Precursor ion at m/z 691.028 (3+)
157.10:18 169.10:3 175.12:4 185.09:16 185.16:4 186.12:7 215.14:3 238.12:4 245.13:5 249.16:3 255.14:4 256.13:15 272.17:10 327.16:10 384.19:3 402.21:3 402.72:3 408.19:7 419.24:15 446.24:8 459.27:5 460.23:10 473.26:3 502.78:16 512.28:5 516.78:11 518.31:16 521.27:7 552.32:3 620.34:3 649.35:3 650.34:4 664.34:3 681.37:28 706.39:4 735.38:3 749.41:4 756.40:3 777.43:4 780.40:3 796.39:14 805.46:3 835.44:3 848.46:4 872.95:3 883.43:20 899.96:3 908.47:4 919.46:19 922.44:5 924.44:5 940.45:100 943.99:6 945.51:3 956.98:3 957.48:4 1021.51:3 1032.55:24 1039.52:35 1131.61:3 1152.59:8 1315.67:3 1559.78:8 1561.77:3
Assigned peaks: [(940.45, "y8"), (1039.52, "y9"), (681.37, "y5"), (1032.55, "b10"), (883.43, "y7"), (919.46, "b9"), (157.10, "a2"), (185.09, "b2"), (518.31, "y4"), (256.13, "b3"), (419.24, "y3"), (796.39, "y6"), (516.78, "b10++"), (460.23, "b9++"), (272.17, "y2"), (327.16, "b4"), (1559.78, "y13"), (1152.59, "y10"), (186.12, "internal GK"), (408.19, "internal PFY"), (521.27, "internal PFYL"), (943.99, "y17++"), (512.28, "b6"), (922.44, "y8-H2O"), (245.13, "internal PF"), (175.12, "y1"), (908.47, "y16++"), (238.12, "b3-H2O"), (255.14, "y2-NH3"), (756.40, "b8"), (664.34, "y5-NH3"), (835.44, "y14-H2O++"), (872.95, "y15++"), (384.19, "b5"), (780.40, "y13++"), (620.34, "internal PFYLV"), (169.10, "internal PA"), (1131.61, "b11"), (1021.51, "y9-H2O"), (899.96, "y16-NH3++"), (402.21, "y3-NH3"), (1315.67, "y11")]
Leading candidate: SPAAGKPFYLVGSDYVFPR 0.99
PTMs: none
Share of listed intensity explained: 83%
Bonds covered: 16 of 18
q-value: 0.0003
Precursor neutral mass: 2070.062 Da

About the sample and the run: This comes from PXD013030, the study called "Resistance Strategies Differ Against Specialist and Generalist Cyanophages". Experimental condition: organism: Synechococcus; treatment: cyanophage infection. Enzymatic digestion was performed using trypsin. Fragmentation by HCD; spectra measured on Q Exactive.